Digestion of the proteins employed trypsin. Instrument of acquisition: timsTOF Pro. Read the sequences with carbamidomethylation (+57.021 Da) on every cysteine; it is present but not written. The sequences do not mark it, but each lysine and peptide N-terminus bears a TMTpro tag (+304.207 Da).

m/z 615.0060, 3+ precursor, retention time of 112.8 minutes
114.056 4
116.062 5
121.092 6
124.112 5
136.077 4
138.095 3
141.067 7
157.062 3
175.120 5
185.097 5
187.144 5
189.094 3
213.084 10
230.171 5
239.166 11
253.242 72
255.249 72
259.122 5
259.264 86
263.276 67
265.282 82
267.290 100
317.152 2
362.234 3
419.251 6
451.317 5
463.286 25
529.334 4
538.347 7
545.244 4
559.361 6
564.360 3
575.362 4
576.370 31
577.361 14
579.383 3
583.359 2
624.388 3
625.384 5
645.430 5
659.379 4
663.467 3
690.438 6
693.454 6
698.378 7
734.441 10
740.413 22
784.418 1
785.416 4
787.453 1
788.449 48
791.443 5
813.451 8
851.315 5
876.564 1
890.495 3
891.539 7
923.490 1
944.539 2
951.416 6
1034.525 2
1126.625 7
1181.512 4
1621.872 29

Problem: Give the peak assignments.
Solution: b_1 362.234; y_1 451.317; b_2 463.286; y_2 538.347; b_3 576.370; y_3 625.384; y_4 740.413; b_5 788.449

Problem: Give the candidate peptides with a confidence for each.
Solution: GTIPDMIADSSK (very strong, 99%)

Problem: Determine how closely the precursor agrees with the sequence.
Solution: Referenced to the computed m/z of 615.0091, the error is -5.0 ppm.